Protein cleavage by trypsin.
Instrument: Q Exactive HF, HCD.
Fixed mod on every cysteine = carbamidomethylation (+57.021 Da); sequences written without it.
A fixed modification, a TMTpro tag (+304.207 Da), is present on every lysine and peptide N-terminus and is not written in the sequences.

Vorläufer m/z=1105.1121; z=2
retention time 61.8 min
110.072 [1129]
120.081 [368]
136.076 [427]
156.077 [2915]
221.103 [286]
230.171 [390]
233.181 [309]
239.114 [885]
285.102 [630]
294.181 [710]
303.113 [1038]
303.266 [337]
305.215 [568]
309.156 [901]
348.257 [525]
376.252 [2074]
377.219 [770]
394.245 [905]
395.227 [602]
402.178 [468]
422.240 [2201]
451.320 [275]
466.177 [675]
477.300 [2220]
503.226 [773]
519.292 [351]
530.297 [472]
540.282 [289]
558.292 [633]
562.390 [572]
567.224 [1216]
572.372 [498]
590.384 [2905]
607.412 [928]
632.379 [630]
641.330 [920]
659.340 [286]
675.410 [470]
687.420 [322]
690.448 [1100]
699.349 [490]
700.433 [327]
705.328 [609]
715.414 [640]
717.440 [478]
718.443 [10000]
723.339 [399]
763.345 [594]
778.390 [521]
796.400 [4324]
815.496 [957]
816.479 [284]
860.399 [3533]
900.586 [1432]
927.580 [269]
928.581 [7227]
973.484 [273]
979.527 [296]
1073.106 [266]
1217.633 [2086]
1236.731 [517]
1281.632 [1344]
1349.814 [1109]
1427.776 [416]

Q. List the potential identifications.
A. ATLQPLPPNLPPVTYM(+15.99)H
Probability: 90%
Lower-ranked matches: none found

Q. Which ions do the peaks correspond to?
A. 156.077 (y1) | 303.113 (y2) | 466.177 (y3) | 567.224 (y4) | 763.345 (y6) | 860.399 (y7) | 973.484 (y8) | 1281.632 (y11) | 376.252 (b1) | 477.300 (b2) | 590.384 (b3) | 718.443 (b4) | 815.496 (b5) | 928.581 (b6) | 1236.731 (b9) | 1349.814 (b10) | 239.114 (y2-CH4SO) | 285.102 (y2-H2O) | 402.178 (y3-CH4SO) | 503.226 (y4-CH4SO) | 699.349 (y6-CH4SO) | 796.400 (y7-CH4SO) | 1217.633 (y11-CH4SO) | 1427.776 (y13-CH4SO) | 572.372 (b3-H2O) | 700.433 (b4-H2O) | 348.257 (a1) | 562.390 (a3) | 690.448 (a4) | 900.586 (a6) | 1073.106 (p-CH4SO++) | 294.181 (int. PPV) | 309.156 (int. PPN) | 395.227 (int. PPVT) | 422.240 (int. LPPN) | 519.292 (int. PLPPN) | 558.292 (int. PPVTY) | 632.379 (int. PLPPNL) | 705.328 (int. PPVTYM(+15.99)) | 110.072 (immonium H) | 136.076 (immonium Y) | 305.215 (whole tag)

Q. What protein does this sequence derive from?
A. 2-aminoethanethiol dioxygenase (ADO, Q96SZ5), residues 73 to 89.